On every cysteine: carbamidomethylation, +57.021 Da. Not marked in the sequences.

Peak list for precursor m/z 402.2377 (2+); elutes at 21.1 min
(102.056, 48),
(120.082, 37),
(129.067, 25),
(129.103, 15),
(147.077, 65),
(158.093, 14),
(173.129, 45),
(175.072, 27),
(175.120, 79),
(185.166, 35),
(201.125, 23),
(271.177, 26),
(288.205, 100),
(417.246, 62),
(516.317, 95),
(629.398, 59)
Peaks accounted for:
175.120: y1 +R
288.205: y2 +L
417.246: y3 +E
516.317: y4 +V
629.398: y5 +L
175.072: b2 +SS
158.093: y1-NH3
271.177: y2-NH3
147.077: a2
173.129: int SL-CO
201.125: int SL
102.056: imm E
Call: SSLVELR, 99%
Chemical formula: C34H62N10O12
Error: +7.4 ppm
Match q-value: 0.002
Species: Homo sapiens
Order not shown by the fragments: none

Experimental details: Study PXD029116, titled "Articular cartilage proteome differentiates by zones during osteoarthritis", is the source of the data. The origin of the sample is Homo sapiens. Experimental condition: material: articular cartilage; extract: middle zone. enzyme=trypsin. The experiment used Q Exactive as its mass spectrometer.